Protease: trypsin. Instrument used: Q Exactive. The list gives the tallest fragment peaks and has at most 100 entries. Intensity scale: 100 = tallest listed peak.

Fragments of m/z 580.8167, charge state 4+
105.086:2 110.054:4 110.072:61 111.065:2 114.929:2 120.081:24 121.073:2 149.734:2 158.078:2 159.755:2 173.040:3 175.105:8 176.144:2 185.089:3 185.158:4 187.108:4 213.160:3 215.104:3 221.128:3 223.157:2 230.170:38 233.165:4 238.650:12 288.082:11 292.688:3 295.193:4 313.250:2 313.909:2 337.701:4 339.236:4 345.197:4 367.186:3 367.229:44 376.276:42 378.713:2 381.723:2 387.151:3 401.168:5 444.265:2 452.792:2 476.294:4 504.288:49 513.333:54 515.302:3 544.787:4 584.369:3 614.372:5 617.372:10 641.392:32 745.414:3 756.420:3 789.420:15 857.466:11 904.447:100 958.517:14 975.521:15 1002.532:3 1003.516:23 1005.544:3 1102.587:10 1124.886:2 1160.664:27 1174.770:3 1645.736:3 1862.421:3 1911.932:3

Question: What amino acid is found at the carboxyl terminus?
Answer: It is lysine (K).

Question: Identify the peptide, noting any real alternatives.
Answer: (tmt)-HHLGDDVVLFTTDGAHK(tmt) (almost certain, 99%)

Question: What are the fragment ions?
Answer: immonium H 110.072; immonium F 120.081; internal DV-CO 187.108; internal VL 213.160; internal DV 215.104; whole tag 230.170; internal GDD 288.082; y3++ 292.688; b4++ 337.701; a1 339.236; b1 367.229; y1 376.276; y5++ 378.713; internal GDDV 387.151; internal LGDD 401.168; a2 476.294; b2 504.288; y2 513.333; y8-NH3++ 544.787; y3 584.369; b3 617.372; y4 641.392; y5 756.420; b5 789.420; y6 857.466; b6 904.447; y7 958.517; a7 975.521; b7 1003.516; b8 1102.587

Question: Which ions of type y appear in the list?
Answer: y1, y2, y3, y4, y5, y6 and y7.

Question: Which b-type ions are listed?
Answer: b1, b2, b3, b4, b5, b6, b7 and b8.

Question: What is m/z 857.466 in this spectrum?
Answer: The ion at m/z 857.466 is y6, corresponding to the last 6 residues (TDGAHK), charge 1+.